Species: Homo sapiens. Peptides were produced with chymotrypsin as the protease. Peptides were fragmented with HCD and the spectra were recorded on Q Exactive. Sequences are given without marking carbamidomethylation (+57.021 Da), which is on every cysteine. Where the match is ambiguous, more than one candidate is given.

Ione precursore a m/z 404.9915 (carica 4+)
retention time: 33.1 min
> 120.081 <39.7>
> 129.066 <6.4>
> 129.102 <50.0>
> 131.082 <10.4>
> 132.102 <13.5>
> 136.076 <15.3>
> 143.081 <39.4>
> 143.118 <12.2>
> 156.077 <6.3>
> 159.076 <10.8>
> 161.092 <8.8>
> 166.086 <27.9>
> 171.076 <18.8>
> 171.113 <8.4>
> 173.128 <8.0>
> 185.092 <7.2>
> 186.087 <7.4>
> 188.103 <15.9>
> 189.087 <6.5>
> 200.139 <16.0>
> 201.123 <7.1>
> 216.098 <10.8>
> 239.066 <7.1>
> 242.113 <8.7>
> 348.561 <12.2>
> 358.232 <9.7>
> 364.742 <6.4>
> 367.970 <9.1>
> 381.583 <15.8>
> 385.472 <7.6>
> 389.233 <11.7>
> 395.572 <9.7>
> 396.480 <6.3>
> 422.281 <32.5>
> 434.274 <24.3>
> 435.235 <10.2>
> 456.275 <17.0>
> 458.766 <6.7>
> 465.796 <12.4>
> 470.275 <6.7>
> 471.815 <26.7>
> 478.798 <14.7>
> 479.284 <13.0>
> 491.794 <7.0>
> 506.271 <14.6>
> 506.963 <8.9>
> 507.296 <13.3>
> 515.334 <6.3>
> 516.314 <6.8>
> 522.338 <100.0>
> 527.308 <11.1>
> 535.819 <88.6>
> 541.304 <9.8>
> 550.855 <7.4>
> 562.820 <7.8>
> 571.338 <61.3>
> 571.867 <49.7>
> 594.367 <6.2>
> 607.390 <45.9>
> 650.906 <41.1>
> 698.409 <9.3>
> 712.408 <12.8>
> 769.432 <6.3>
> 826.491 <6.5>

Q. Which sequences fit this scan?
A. {"NTTSAVTVKSAIRRL": "99%"}

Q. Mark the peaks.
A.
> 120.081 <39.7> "n/a"
> 129.066 <6.4> "n/a"
> 129.102 <50.0> "n/a"
> 131.082 <10.4> "n/a"
> 132.102 <13.5> "y1+"
> 136.076 <15.3> "n/a"
> 143.081 <39.4> "n/a"
> 143.118 <12.2> "n/a"
> 156.077 <6.3> "n/a"
> 159.076 <10.8> "n/a"
> 161.092 <8.8> "n/a"
> 166.086 <27.9> "n/a"
> 171.076 <18.8> "n/a"
> 171.113 <8.4> "n/a"
> 173.128 <8.0> "n/a"
> 185.092 <7.2> "n/a"
> 186.087 <7.4> "n/a"
> 188.103 <15.9> "a2+"
> 189.087 <6.5> "n/a"
> 200.139 <16.0> "n/a"
> 201.123 <7.1> "n/a"
> 216.098 <10.8> "b2+"
> 239.066 <7.1> "n/a"
> 242.113 <8.7> "n/a"
> 348.561 <12.2> "y9+++"
> 358.232 <9.7> "y6++"
> 364.742 <6.4> "n/a"
> 367.970 <9.1> "n/a"
> 381.583 <15.8> "y10+++"
> 385.472 <7.6> "n/a"
> 389.233 <11.7> "n/a"
> 395.572 <9.7> "n/a"
> 396.480 <6.3> "n/a"
> 422.281 <32.5> "y7++"
> 434.274 <24.3> "y12+++"
> 435.235 <10.2> "n/a"
> 456.275 <17.0> "n/a"
> 458.766 <6.7> "n/a"
> 465.796 <12.4> "n/a"
> 470.275 <6.7> "n/a"
> 471.815 <26.7> "y8++"
> 478.798 <14.7> "n/a"
> 479.284 <13.0> "n/a"
> 491.794 <7.0> "n/a"
> 506.271 <14.6> "n/a"
> 506.963 <8.9> "n/a"
> 507.296 <13.3> "n/a"
> 515.334 <6.3> "n/a"
> 516.314 <6.8> "n/a"
> 522.338 <100.0> "y9++"
> 527.308 <11.1> "n/a"
> 535.819 <88.6> "n/a"
> 541.304 <9.8> "n/a"
> 550.855 <7.4> "n/a"
> 562.820 <7.8> "n/a"
> 571.338 <61.3> "n/a"
> 571.867 <49.7> "y10++"
> 594.367 <6.2> "n/a"
> 607.390 <45.9> "y11++"
> 650.906 <41.1> "y12++"
> 698.409 <9.3> "n/a"
> 712.408 <12.8> "n/a"
> 769.432 <6.3> "n/a"
> 826.491 <6.5> "n/a"

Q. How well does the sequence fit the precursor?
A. Taking 404.9915 as the calculated m/z, the error equals 0.0 ppm.